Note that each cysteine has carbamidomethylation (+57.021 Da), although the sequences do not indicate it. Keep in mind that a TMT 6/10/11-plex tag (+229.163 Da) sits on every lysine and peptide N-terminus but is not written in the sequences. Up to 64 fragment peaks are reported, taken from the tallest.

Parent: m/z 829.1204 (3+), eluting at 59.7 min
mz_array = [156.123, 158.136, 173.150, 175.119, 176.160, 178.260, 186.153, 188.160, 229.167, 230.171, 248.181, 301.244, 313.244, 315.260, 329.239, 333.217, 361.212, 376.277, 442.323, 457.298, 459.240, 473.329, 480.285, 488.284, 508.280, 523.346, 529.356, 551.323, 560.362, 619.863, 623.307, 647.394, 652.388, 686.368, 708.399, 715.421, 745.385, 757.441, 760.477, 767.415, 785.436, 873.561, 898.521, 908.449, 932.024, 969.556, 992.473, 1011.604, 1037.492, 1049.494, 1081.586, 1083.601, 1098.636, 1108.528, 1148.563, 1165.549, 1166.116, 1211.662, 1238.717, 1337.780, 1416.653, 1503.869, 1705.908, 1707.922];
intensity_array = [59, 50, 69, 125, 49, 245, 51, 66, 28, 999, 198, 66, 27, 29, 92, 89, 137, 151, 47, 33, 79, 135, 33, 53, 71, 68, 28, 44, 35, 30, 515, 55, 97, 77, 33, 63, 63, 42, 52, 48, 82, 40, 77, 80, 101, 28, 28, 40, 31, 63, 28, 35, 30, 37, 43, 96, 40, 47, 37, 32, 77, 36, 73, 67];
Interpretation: MFDPSGQGVVNKDEFK, very high
Modified residues: only the fixed ones
Precursor mass error: +4.1 ppm
Backbone bonds with an ion: 11 of 15
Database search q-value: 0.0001
What each peak is:
* 230.171 = whole tag
* 623.307 = b3
* 376.277 = y1
* 361.212 = b1
* 932.024 = y13^2
* 652.388 = y3
* 333.217 = a1
* 508.280 = b2
* 523.346 = y2
* 1049.494 = b8
* 767.415 = y4
* 1148.563 = b9
* 1238.717 = y6
* 480.285 = a2
* 1337.780 = y7
* 619.863 = y6^2
* 992.473 = b7

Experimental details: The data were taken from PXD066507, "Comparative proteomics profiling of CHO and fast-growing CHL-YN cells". The biological source of the sample is Cricetulus griseus. Sample conditions: tmt channels: CHO-K1-IgG cells, CHL-YN-IgG cells, lung tissue (triplicates); fraction: 24. Digest: trypsin. Measured on Orbitrap Fusion Lumos (HCD).